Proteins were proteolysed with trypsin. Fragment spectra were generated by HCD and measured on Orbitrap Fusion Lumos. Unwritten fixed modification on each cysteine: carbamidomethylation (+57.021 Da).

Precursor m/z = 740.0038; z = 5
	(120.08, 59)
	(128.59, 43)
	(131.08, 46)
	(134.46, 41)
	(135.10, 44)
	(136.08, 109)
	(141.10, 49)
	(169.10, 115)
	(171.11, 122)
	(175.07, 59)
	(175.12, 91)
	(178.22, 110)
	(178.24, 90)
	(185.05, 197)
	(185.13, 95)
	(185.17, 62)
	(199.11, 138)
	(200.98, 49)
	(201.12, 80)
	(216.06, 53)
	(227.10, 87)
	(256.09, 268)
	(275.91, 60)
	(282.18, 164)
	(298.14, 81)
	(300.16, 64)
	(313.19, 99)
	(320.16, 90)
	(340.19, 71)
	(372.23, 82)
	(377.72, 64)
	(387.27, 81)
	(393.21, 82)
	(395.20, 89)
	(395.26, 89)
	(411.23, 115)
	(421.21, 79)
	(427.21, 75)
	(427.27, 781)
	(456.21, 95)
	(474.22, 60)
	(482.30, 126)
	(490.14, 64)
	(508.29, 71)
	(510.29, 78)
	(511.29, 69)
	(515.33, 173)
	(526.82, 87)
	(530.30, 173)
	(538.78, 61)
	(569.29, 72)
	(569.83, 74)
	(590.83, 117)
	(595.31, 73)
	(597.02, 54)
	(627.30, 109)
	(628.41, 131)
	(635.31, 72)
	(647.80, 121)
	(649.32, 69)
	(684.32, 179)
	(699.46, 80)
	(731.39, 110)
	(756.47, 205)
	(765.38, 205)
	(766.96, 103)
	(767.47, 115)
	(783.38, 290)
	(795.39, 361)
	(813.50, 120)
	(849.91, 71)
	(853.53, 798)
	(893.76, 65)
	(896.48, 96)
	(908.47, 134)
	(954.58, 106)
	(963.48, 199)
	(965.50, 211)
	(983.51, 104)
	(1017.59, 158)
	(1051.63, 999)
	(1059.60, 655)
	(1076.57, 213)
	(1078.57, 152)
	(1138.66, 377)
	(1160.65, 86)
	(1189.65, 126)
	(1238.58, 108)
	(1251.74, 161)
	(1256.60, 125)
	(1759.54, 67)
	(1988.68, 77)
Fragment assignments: 175.12 (y1+ +R); 515.33 (y4+ +VQL); 628.41 (y5+ +L); 699.46 (y6+ +A); 756.47 (y7+ +G); 853.53 (y8+ +P); 427.27 (y8++); 954.58 (y9+ +T); 1051.63 (y10+ +P); 1138.66 (y11+ +S); 569.83 (y11++); 1251.74 (y12+ +L); 766.96 (y15++ +PAI); 684.32 (b7+); 783.38 (b8+ +V); 896.48 (b9+ +L); 983.51 (b10+ +S); 1256.60 (b13+ +DGT); 185.05 (b2-H2O+); 256.09 (b3-H2O+); 765.38 (b8-H2O+); 965.50 (b10-H2O+); 1238.58 (b13-H2O+); 175.07 (a2+); 141.10 (internal AP-CO); 169.10 (internal AP); 171.11 (internal PT-CO); 185.13 (internal AI); 199.11 (internal PT); 201.12 (internal LS); 227.10 (internal PE); 282.18 (internal LPA); 340.19 (internal PEL); 395.20 (internal PAPE); 395.26 (internal PAIL); 411.23 (internal PAEL); 510.29 (internal PAELV); 595.31 (internal PAPELS); 627.30 (internal PELSAE)
Best candidate: DSAPAELVLSDGTLPAPELSAEPAILSPTPGALVQLR [0.90]
PTMs: none | Formula: C164H271N41O55 | Theoretical neutral mass: 3694.9669 Da | Precursor error: +4.2 ppm | Share of listed intensity explained: 57% | Measured neutral mass: 3694.983 Da